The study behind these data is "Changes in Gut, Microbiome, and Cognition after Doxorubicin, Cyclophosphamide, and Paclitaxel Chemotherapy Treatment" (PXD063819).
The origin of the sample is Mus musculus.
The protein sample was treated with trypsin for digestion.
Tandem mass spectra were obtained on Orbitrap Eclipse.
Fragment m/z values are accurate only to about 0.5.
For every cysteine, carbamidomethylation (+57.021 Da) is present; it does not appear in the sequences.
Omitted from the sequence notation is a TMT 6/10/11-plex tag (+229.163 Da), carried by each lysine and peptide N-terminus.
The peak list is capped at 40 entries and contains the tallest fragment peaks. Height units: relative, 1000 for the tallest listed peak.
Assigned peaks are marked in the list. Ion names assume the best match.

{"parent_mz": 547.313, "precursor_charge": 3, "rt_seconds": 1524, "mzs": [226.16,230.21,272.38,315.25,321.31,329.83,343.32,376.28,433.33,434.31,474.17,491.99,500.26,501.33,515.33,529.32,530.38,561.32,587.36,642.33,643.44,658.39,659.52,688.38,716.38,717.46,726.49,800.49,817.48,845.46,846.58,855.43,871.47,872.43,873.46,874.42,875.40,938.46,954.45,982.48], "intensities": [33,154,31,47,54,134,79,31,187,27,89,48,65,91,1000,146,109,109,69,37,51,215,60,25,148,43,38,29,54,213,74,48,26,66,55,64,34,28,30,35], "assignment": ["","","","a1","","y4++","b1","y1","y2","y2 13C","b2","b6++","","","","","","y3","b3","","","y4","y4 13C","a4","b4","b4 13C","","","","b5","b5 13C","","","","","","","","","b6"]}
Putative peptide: IMLEEHPQGK (very strong)
Mods: only the fixed ones
Formula: C67[13C]8H124N16[15N]2O20S
Calculated monoisotopic mass: 1638.9169 Da
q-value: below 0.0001
Observed mass: 1638.917 Da
Order taken from the database: none